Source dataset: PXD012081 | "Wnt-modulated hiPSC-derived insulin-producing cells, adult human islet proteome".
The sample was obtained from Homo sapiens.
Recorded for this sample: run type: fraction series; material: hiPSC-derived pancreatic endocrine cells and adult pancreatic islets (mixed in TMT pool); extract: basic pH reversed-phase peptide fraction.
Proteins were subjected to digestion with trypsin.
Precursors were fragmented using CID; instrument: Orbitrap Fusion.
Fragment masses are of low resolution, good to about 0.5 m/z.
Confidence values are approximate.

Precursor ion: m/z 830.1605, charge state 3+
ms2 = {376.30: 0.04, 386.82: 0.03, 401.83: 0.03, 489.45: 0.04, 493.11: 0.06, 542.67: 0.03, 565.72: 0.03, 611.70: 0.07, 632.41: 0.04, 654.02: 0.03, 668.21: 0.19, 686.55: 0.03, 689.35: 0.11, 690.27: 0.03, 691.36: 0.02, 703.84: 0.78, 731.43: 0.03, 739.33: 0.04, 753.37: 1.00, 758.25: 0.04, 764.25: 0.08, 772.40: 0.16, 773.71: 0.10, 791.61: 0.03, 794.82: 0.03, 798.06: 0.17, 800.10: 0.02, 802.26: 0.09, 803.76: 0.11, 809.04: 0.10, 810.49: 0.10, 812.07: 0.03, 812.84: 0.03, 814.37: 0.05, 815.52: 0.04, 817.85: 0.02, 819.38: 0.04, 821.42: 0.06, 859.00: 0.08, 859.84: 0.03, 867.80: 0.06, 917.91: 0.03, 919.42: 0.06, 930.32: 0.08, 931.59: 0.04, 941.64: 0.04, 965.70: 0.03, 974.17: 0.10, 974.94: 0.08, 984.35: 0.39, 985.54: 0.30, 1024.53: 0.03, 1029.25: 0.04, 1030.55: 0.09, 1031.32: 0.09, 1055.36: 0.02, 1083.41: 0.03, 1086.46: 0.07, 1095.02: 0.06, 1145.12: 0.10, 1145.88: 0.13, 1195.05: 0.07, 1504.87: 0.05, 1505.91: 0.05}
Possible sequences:
#1 [TMT6plex]-K[TMT6plex]SEAPSYIAVPDPSVLK[TMT6plex]	secure
Mods: a TMT 6/10/11-plex tag on the N-terminus, a TMT 6/10/11-plex tag on K1 and a TMT 6/10/11-plex tag on K17
Chemical formula: C106[13C]12H193N22[15N]3O32
Monoisotopic mass: 2487.4557 Da
Error: +1.6 ppm
Protein: Sex comb on midleg-like protein 2 (SCML2, Q9UQR0)
Interpreted peaks:
mz,ion
376.30,y1
386.82,y5 2+
489.45,y2
668.21,b8 2+
703.84,b9 2+
753.37,b10 2+
772.40,y5
859.00,b12 2+
984.35,y7
985.54,y7 13C
1030.55,a6
1504.87,b10
1505.91,b10 13C